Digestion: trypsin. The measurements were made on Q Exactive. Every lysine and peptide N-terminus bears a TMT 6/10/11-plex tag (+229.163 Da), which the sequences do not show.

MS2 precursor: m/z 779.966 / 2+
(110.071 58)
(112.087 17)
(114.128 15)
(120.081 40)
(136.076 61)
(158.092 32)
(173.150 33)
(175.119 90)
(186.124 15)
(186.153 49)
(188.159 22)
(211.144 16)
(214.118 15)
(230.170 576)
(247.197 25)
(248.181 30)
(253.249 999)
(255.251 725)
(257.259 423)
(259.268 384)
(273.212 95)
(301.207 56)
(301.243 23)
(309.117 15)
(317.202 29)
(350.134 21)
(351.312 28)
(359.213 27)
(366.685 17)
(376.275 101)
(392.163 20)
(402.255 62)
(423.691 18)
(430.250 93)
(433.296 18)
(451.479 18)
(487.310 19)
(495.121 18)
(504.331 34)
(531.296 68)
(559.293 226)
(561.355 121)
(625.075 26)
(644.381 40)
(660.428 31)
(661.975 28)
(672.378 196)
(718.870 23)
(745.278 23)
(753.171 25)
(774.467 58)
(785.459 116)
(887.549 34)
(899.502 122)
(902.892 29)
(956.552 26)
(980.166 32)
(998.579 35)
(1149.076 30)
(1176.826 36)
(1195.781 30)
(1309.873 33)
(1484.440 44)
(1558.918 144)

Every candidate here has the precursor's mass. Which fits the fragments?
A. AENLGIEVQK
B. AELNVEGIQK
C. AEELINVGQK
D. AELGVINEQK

Chosen: C (AEELINVGQK).

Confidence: 99%
Peak assignments: 230.170 cleaved tag | 273.212 a1 | 301.207 b1 | 376.275 y1 | 402.255 a2 | 430.250 b2 | 487.310 y2-NH3 | 504.331 y2 | 531.296 a3 | 559.293 b3 | 561.355 y3 | 644.381 a4 | 660.428 y4 | 672.378 b4 | 774.467 y5 | 785.459 b5 | 887.549 y6 | 899.502 b6 | 998.579 b7 | 1558.918 parent